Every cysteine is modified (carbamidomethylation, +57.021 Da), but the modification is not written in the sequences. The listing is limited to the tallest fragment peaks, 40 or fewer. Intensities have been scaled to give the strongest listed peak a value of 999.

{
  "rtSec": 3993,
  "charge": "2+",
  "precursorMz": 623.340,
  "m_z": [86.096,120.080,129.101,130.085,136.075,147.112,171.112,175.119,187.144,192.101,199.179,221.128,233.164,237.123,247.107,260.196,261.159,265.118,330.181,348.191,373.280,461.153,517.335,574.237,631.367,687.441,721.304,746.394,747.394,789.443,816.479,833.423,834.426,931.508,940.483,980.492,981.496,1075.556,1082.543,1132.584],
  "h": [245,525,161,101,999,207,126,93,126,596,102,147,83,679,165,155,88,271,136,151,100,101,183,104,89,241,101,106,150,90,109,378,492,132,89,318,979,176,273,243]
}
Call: LGGSDEGIGSLIK (confidence 0.99)
Modifications: none | Calculated mass: 1244.6612 Da | Protein match: phosphoglucomutase (alpha-D-glucose-1,6-bisphosphate-dependent) (KIW84_073332, A0A9D4VP54) | Organism: Pisum sativum | Precursor neutral mass: 1244.665 Da
Assigned peaks:
* 86.096 = L/I immonium
* 1132.584 = y(12)
* 687.441 = y(7)
* 147.112 = y(1)
* 517.335 = y(5)
* 1075.556 = y(11)
* 129.101 = y(1)-H2O
* 260.196 = y(2)
* 931.508 = y(9)
* 171.112 = b(2)
* 816.479 = y(8)
* 130.085 = y(1)-NH3
* 373.280 = y(3)
Apparently also in the isolation window: YTFSDEELIK, 2+, precursor 622.81. Ions: b(2) 265.118, y(5) 631.367, y(6) 746.394, y(7) 833.423, y(8) 980.492

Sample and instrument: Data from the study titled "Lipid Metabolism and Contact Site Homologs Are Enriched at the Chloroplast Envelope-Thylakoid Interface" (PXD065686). Sample origin: Lathyrus oleraceus. Pea chloroplasts were lysed, and membranes were separated on discontinuous then continuous sucrose gradients. Fractions were TCA-precipitated, gel-loaded and digested in-gel with trypsin. Peptides were run by nano-LC-MS/MS on a CSH C18 column with an Orbitrap Eclipse and searched with Mascot. Conditions of this sample: material: chloroplast membrane fraction; extract: sucrose gradient membrane fraction, in-gel tryptic digest. Protease used: trypsin. Spectrometer: Orbitrap Eclipse.